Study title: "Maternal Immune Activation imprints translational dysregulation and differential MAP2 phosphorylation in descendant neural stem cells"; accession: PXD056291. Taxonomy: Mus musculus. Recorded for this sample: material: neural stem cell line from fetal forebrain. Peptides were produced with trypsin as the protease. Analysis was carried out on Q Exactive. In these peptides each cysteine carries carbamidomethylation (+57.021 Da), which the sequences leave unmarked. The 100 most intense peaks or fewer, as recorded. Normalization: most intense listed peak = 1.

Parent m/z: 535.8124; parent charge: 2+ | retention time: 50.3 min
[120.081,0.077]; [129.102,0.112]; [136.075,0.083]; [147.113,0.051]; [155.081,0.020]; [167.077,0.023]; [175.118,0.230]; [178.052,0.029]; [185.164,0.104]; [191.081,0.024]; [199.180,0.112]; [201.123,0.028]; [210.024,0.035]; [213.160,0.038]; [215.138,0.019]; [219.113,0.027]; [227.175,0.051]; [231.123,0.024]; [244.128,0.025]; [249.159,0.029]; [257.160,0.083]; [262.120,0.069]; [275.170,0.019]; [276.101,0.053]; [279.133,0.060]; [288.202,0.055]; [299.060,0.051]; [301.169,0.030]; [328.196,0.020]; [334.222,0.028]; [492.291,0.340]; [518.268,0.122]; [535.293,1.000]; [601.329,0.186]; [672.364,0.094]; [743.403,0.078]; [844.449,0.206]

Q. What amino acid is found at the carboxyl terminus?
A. It is arginine (R).

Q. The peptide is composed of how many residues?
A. 10 residues.

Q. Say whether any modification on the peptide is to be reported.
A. No modifications to list.

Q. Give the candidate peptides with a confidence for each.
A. LLTAAPSELR, probability 0.99

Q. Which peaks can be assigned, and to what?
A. 175.118 = y1; 199.180 = a2; 227.175 = b2; 244.128 = int. TAA; 288.202 = y2; 301.169 = y5 2+; 601.329 = y5; 672.364 = y6; 743.403 = y7; 844.449 = y8

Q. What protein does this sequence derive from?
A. RIKEN cDNA 2410002F23 gene (2410002F23Rik, Q3TE80), residues 159 to 168.

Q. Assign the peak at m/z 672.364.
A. Peak at m/z 672.364, assigned y6: the last 6 residues (APSELR), charge 1+.